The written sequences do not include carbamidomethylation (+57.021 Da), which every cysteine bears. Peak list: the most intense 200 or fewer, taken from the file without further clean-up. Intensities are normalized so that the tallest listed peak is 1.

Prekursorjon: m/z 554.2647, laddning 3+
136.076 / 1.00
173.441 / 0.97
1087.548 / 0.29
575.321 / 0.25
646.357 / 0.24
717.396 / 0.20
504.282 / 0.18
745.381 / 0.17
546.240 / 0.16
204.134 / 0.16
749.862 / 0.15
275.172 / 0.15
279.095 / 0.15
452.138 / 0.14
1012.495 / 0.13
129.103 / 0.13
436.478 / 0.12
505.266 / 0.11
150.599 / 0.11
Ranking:
#1 YDGTHPCLAAATQAGK	0.99
Modifications: only the fixed ones | Molecular formula: C70H109N21O24S | Theoretical neutral mass: 1659.7675 Da | Precursor mass error: +2.9 ppm | Intensity explained: 57% | Organism: Mus musculus | Neutral mass: 1659.772 Da
Matched peaks: 204.134 = y2, 275.172 = y3, 504.282 = y5, 575.321 = y6, 646.357 = y7, 717.396 = y8, 1087.548 = y11, 279.095 = b2, 129.103 = y1-H2O, 136.076 = imm Y

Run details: Species: Mus musculus. Proteins were digested with trypsin. How were the ions fragmented? By HCD.